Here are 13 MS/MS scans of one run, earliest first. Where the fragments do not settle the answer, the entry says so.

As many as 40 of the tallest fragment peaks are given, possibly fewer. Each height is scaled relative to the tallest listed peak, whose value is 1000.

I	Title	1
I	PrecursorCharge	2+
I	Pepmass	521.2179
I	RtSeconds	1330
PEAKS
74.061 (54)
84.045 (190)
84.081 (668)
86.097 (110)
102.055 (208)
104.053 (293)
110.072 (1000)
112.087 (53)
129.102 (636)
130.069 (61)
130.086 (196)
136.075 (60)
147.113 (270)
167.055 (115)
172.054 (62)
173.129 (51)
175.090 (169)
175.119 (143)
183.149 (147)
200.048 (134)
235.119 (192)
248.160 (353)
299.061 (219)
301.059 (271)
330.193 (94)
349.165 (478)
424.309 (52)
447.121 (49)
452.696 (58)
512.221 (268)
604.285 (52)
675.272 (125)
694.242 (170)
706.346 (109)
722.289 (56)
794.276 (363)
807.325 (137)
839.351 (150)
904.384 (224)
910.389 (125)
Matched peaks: 74.061 T immonium, 84.081 K-NH3 immonium, 104.053 M immonium, 129.102 y1-H2O, 130.086 y1-NH3, 147.113 y1, 175.090 a2, 248.160 y2, 794.276 b8, 839.351 y8, 910.389 y9
Shortlist:
#1 MANDAGPDTK + a sodium ion in place of a proton (+21.982 Da) (site open): 0.40
#2 none of these: 0.60

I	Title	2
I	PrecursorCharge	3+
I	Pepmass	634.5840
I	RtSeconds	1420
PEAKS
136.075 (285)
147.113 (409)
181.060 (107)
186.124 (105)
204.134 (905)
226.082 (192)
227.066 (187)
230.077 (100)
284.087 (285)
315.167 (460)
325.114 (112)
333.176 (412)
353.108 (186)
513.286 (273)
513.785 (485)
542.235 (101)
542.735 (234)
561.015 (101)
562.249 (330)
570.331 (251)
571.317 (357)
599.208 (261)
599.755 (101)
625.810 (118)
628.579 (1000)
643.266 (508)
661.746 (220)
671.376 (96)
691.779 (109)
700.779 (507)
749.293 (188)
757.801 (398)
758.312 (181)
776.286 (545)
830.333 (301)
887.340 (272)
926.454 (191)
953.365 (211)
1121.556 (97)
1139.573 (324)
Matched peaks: 136.075 Y immonium, 147.113 y1, 186.124 y2-H2O, 204.134 y2, 226.082 b2-H2O, 227.066 b2-NH3, 230.077 internal ND, 284.087 b3-NH3, 315.167 y3-H2O, 333.176 y3, 542.235 y9++, 562.249 y5, 599.208 b6-H2O, 599.755 y10++, 628.579 p-H2O+++, 643.266 y11++, 661.746 b12-H2O++, 691.779 y12-H2O++, 700.779 y12++, 749.293 y13-NH3++, 757.801 y13++, 776.286 b14-H2O++, 887.340 y16++
Shortlist:
#1 QN[Deamidated]GSNDSDRYSDNDEGK: 0.40
#2 none of these: 0.60

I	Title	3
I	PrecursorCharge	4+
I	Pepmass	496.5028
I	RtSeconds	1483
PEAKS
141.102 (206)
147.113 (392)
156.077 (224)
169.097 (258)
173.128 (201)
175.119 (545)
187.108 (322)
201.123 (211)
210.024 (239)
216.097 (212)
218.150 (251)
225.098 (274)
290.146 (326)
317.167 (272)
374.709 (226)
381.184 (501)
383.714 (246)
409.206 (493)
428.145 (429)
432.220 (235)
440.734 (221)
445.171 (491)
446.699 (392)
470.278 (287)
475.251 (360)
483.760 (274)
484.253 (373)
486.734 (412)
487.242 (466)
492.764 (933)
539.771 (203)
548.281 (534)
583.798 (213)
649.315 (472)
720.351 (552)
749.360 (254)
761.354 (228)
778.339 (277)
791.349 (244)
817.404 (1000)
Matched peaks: 141.102 internal AP-CO, 147.113 y1, 169.097 internal AP, 201.123 y2-NH3, 216.097 internal SQ, 218.150 y2, 374.709 b7-H2O++, 383.714 b7++, 409.206 y8++, 432.220 b8-NH3++, 440.734 b8++, 445.171 internal N[Deamidated]NSQ, 484.253 b9++, 539.771 b10-NH3++, 548.281 b10++, 583.798 b11++, 649.315 y6, 720.351 y7, 817.404 y8
Shortlist:
#1 RKPPTAN[Deamidated]NSQAPATNSEAK: 0.80
#2 RKPPTANN[Deamidated]SQAPATNSEAK: 0.10
The site of the modification is ambiguous.

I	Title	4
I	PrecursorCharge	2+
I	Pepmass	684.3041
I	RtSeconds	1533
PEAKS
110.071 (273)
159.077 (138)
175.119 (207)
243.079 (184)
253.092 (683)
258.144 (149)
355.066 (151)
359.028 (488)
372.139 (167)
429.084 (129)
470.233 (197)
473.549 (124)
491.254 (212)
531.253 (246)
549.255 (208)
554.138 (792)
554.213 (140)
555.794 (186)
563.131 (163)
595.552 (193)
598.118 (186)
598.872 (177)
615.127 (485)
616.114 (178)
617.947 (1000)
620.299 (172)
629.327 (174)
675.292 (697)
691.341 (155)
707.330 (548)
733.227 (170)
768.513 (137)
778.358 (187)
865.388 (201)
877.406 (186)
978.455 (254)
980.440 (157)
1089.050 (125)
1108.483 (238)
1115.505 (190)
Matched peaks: 110.071 H immonium, 253.092 b2, 372.139 b3-H2O, 549.255 y9-H2O++, 675.292 p-H2O++, 691.341 y5, 877.406 y7, 978.455 y8, 1115.505 y9
Shortlist:
#1 DHHTADLC[Carbamidomethyl]QE[Methyl]K: 0.20
#2 DHHTAD[Methyl]LC[Carbamidomethyl]QEK: 0.10
#3 none of these: 0.70
The site of the modification is ambiguous.

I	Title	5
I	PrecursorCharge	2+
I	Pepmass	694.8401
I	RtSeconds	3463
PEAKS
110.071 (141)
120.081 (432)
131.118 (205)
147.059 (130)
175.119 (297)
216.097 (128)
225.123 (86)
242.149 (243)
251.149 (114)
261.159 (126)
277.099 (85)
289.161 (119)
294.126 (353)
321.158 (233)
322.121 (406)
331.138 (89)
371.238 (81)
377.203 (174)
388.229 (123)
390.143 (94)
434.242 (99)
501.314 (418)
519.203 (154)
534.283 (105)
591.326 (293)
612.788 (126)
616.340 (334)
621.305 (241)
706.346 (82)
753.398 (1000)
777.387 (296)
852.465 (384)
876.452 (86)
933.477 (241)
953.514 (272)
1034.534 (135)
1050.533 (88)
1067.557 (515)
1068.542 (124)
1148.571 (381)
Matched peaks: 110.071 H immonium, 120.081 F immonium, 175.119 y1, 216.097 internal NT, 289.161 y2, 294.126 a2, 322.121 b2, 377.203 y6++, 388.229 y3, 390.143 internal C[Propionamide]NT, 501.314 y4, 519.203 b4-H2O, 534.283 y9++, 612.788 y10-NH3++, 616.340 y5, 621.305 y10++, 753.398 y6, 852.465 y7, 953.514 y8, 1050.533 y9-NH3, 1067.557 y9
Shortlist:
#1 FC[Propionamide]NTVHDIVNR: 0.90
Backbone bonds with an ion: 10 of 10

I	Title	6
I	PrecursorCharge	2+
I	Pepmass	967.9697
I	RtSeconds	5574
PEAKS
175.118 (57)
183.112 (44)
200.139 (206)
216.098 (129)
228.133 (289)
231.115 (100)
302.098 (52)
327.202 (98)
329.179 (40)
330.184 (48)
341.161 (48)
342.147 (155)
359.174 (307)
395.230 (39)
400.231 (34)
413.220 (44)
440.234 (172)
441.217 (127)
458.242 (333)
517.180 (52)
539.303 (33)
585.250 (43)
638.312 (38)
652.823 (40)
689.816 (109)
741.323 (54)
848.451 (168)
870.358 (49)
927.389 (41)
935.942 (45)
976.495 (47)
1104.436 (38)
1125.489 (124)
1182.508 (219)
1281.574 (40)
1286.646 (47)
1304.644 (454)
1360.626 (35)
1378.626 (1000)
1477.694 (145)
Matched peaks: no ion series assigned
Shortlist: none found

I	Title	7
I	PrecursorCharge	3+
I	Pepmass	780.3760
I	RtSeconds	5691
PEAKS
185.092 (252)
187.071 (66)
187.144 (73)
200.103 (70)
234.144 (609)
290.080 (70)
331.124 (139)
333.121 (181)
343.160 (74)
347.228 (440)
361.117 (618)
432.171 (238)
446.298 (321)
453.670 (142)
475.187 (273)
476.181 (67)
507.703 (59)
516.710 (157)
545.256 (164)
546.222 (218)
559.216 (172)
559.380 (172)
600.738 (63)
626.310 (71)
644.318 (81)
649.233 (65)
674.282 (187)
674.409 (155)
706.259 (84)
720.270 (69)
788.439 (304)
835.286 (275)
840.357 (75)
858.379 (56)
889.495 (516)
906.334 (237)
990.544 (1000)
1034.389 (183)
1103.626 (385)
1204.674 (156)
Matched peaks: 187.071 b2, 200.103 internal AQ, 234.144 y2, 290.080 internal DC[Propionamide], 331.124 internal TND, 333.121 a3, 343.160 internal NDI, 347.228 y3, 361.117 b3, 432.171 internal TTND, 446.298 y4, 475.187 internal PTM[Oxidation]E, 476.181 internal M[Oxidation]EAQ, 546.222 internal PTM[Oxidation]EA, 559.216 b5, 559.380 y5, 674.282 internal PTM[Oxidation]EAQ, 674.409 y6, 706.259 b6, 788.439 y7, 835.286 b7, 889.495 y8, 906.334 b8, 990.544 y9, 1034.389 b9, 1103.626 y10, 1204.674 y11
Shortlist:
#1 ADC[Propionamide]PTM[Oxidation]EAQTTLTTNDIVISK: 0.75
#2 none of these: 0.25

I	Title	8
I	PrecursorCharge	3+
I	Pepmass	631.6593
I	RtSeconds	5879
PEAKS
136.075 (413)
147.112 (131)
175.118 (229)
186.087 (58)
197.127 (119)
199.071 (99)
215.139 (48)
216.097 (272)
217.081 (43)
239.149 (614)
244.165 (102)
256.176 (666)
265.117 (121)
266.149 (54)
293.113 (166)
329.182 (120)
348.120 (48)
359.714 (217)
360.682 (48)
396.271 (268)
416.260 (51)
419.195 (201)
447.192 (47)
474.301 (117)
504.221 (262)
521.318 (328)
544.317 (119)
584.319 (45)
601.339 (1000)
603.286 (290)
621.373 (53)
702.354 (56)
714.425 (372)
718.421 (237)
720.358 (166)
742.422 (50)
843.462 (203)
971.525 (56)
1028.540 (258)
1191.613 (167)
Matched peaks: 136.075 Y immonium, 175.118 y1, 186.087 internal GQ, 239.149 b2-NH3, 256.176 b2, 348.120 internal PC[Trioxidation]V, 416.260 y3, 447.192 internal PC[Trioxidation]VV, 504.221 b4, 544.317 y4, 584.319 y5-NH3, 601.339 y5, 603.286 b5, 702.354 b6, 714.425 y6, 843.462 y7, 971.525 y9, 1028.540 y10, 1191.613 y11
Shortlist:
#1 VRPC[Trioxidation]VVYGGAEIGQQIR: 0.90
Backbone bonds with an ion: 12 of 16

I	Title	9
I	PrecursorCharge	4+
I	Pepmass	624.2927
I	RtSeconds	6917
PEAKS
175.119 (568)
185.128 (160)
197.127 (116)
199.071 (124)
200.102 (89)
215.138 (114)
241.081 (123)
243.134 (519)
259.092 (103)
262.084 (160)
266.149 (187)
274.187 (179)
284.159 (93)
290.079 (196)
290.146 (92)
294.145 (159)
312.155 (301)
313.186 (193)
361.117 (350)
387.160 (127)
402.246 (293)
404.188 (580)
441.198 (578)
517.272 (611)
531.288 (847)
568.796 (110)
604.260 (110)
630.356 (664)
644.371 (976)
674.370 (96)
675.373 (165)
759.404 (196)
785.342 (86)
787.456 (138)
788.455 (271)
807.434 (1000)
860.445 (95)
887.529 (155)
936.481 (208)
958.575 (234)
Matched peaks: 175.119 y1, 185.128 b2, 290.146 y2, 313.186 b3, 387.160 y3-NH3, 404.188 y3, 517.272 y4, 630.356 y5, 759.404 y6, 860.445 y7
Shortlist:
#1 IAQLEEELEEEQGNTELINDR with a sodium ion in place of a proton (+21.982 Da) (unlocalised): 0.40
#2 none of these: 0.60

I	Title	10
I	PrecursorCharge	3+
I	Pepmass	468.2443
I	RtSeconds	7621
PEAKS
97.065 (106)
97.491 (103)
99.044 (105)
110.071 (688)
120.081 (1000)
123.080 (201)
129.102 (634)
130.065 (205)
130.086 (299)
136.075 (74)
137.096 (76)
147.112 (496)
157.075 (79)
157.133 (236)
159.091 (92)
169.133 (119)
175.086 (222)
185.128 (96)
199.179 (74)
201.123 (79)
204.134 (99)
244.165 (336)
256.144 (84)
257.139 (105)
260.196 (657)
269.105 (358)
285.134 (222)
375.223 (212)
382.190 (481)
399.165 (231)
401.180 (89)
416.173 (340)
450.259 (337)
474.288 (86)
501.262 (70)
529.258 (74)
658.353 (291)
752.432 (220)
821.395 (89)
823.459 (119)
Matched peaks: 110.071 H immonium, 120.081 F immonium, 129.102 y1-H2O, 130.086 y1-NH3, 147.112 y1, 159.091 W immonium, 257.139 internal HF-CO, 260.196 y2, 269.105 internal MH, 285.134 internal HF, 375.223 y3, 382.190 b3, 401.180 internal PTW[Oxidation], 416.173 internal MHF, 474.288 y4, 501.262 a4, 529.258 b4, 658.353 y5-H2O
Shortlist:
#1 IMHFPTW[Oxidation]VDLK: 0.70
#2 none of these: 0.30

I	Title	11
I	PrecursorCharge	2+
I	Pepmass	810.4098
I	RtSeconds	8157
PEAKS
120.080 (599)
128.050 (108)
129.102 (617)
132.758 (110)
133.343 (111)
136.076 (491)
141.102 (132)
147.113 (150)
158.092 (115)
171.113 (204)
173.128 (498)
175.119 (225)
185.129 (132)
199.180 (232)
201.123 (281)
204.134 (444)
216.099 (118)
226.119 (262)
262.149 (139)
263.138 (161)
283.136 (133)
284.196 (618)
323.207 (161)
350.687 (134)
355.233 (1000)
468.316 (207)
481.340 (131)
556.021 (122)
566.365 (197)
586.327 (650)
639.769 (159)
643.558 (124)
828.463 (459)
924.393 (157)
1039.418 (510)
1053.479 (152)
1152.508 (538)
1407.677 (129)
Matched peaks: no ion series assigned
Shortlist: unassigned

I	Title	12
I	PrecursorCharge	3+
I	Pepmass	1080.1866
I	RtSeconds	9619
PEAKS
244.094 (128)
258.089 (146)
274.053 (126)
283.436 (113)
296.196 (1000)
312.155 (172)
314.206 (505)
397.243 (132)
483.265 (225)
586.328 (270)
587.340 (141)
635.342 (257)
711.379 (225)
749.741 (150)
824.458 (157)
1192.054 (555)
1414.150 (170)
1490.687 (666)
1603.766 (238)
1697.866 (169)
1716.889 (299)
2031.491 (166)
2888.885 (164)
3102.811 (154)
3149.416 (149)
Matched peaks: 244.094 internal EN, 296.196 b3-H2O, 314.206 b3, 483.265 y5, 711.379 y7, 824.458 y8, 1192.054 y21++, 1490.687 y13, 1603.766 y14
Shortlist:
#1 VTLVAEENPFSM[Oxidation]GMLLSE[Methyl]EC[Carbamidomethyl]FILDHGAAK: 0.15
#2 VTLVAEENPFSM[Oxidation]GMLLSEE[Methyl]C[Carbamidomethyl]FILDHGAAK: 0.15
#3 VTLVAEENPFSMGM[Oxidation]LLSE[Methyl]EC[Carbamidomethyl]FILDHGAAK: 0.10
#4 none of these: 0.60
The site of the modification is ambiguous.

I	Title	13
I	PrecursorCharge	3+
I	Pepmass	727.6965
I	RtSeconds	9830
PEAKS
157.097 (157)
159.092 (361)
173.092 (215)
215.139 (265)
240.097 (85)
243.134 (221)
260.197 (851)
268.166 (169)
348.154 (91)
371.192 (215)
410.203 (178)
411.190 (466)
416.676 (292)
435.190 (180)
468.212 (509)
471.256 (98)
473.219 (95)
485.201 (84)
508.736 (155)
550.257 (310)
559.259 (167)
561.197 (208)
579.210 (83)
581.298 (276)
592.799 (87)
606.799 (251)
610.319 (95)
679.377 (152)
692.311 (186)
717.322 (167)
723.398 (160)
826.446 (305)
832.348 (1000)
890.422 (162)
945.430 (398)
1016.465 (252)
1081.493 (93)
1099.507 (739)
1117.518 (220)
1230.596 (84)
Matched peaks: no ion series assigned
Shortlist: no confident match

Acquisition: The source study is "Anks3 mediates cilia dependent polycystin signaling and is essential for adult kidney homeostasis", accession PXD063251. The sample comes from Mus musculus. Anti-Anks3 immunoprecipitation with Protein G magnetic beads; SDS-PAGE, 75 kDa band excised, in-gel reduction, alkylation and trypsin digestion; nanoACQUITY C18 nanoLC, Orbitrap HCD MS/MS, label-free quantitation, triplicate injections. The sample: strain: Pkd1 flox/flox; Pax8rtTA; TetOCre; material: primary kidney cell culture; extract: anti-Anks3 immunoprecipitate, 75 kDa gel band. Proteins were subjected to digestion with trypsin. Note that the instrument was Q Exactive Plus.